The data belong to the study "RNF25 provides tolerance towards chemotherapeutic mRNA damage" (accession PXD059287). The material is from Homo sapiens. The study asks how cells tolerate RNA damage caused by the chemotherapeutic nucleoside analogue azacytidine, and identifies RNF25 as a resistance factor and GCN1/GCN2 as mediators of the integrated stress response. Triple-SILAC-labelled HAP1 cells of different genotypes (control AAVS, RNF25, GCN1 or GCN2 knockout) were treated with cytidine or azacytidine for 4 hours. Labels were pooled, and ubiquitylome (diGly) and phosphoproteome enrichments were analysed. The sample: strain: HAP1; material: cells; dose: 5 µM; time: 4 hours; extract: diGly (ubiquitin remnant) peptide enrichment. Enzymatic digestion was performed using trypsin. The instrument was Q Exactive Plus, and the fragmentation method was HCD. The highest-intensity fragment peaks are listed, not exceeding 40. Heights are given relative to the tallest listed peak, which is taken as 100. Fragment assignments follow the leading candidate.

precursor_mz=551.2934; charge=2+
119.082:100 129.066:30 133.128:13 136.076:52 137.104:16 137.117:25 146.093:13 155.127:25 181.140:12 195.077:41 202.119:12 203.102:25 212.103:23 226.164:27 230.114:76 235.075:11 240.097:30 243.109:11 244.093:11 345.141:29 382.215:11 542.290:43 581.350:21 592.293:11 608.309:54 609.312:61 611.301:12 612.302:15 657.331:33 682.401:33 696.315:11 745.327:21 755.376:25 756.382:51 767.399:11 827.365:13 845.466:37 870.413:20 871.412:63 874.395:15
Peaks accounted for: y1 = 155.127; y2 = 226.164; y5 = 581.350; y6 = 682.401; y7 = 845.466; y1-H2O = 137.117; b2-NH3 = 240.097; b6-H2O = 745.327; p-H2O^2 = 542.290; imm Y = 136.076
Sequences that fit:
1. QQYTNQLAK[Label:13C(6)15N(2)], 99%
Modified residues: a heavy SILAC label on K9 | Elemental formula: C41[13C]6H76N12[15N]2O16 | Theoretical neutral mass: 1100.5706 Da | Precursor mass error: +1.5 ppm | Intensity explained: 27% | Bond coverage: 5 of 8 | Precursor neutral mass: 1100.572 Da